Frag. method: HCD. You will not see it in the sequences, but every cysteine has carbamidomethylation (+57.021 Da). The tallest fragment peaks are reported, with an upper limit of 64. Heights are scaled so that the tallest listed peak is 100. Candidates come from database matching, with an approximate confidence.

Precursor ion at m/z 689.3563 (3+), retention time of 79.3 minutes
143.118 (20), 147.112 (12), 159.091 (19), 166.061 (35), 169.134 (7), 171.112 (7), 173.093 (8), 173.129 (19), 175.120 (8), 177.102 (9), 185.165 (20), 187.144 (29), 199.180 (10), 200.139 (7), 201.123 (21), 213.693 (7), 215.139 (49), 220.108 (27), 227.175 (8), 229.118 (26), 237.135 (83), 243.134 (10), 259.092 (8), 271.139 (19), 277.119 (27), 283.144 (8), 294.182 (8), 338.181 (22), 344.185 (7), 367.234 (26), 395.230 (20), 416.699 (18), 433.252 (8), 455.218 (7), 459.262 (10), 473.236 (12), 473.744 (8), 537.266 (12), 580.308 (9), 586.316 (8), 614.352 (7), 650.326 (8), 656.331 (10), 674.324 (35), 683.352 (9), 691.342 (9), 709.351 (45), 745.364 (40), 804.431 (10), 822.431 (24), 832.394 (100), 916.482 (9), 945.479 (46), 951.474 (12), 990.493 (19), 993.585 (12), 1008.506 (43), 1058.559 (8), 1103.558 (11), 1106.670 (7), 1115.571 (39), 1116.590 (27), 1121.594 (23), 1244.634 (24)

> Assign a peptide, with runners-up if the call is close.
  VHTIEEIEGLISAHDQFK - confident, 99%

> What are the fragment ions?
{"143.118": "internal GL-CO", "147.112": "y1", "171.112": "internal GL", "173.129": "internal IS-CO", "187.144": "internal TI-CO", "199.180": "internal LI-CO", "201.123": "internal IS", "215.139": "internal TI", "227.175": "internal LI", "237.135": "b2", "243.134": "internal IE", "259.092": "internal EE", "294.182": "y2", "338.181": "b3", "416.699": "y7++", "433.252": "b4-H2O", "473.236": "y8++", "537.266": "y4", "580.308": "b5", "656.331": "y17+++", "674.324": "y5", "683.352": "precursor-H2O+++", "691.342": "b6-H2O", "709.351": "b6", "745.364": "y6", "804.431": "b7-H2O", "822.431": "b7", "832.394": "y7", "945.479": "y8", "951.474": "b8", "990.493": "b9-H2O", "1008.506": "b9", "1058.559": "y9", "1103.558": "b10-H2O", "1115.571": "y10", "1121.594": "b10", "1244.634": "y11"}